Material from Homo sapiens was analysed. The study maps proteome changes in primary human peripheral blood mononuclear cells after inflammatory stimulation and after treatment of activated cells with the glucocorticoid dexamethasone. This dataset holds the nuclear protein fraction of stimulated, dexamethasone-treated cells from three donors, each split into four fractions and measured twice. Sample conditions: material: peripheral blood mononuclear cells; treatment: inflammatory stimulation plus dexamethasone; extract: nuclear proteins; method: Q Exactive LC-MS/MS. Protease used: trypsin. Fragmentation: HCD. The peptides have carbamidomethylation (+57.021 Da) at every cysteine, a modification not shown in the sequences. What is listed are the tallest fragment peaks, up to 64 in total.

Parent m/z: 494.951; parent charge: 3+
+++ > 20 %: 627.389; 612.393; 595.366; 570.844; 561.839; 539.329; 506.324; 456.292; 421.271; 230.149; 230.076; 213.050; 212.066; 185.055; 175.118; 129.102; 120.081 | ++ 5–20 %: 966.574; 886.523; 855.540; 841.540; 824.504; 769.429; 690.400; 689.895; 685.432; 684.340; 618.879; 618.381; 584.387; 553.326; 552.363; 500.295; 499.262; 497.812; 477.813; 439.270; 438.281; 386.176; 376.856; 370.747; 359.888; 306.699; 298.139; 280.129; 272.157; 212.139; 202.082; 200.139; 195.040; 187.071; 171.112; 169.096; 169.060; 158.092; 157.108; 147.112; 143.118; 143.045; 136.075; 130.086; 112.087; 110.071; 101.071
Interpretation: DNIQ(deam)GITKPAIRR
How sure: 0.99
PTMs: deamidation on Q4; Intensity explained: 60%; Bond coverage: 8 of 12; Order not shown by the fragments: D1-N2, P9-R12
Peak identities: 230.08 (b2) | 506.32 (y9^2) | 175.12 (y1) | 570.84 (y10^2) | 561.84 (y10-H2O^2) | 612.39 (y5) | 595.37 (y5-NH3) | 212.07 (b2-H2O) | 627.39 (y11^2) | 230.15 (int. TK) | 213.05 (b2-NH3) | 421.27 (y7^2) | 202.08 (a2) | 477.81 (y8^2) | 143.12 (int. GI-CO) | 306.70 (y5^2) | 187.07 (int. Q(deam)G) | 438.28 (int. PAIR) | 112.09 (imm(R-NH3)) | 497.81 (y9-NH3^2) | 824.50 (y7-NH3) | 169.10 (int. PA) | 370.75 (y6^2) | 157.11 (y1-H2O) | 618.88 (y11-NH3^2) | 272.16 (int. GIT) | 841.54 (y7) | 212.14 (int. TK-H2O) | 158.09 (y1-NH3) | 171.11 (int. GI) | 618.38 (y11-H2O^2)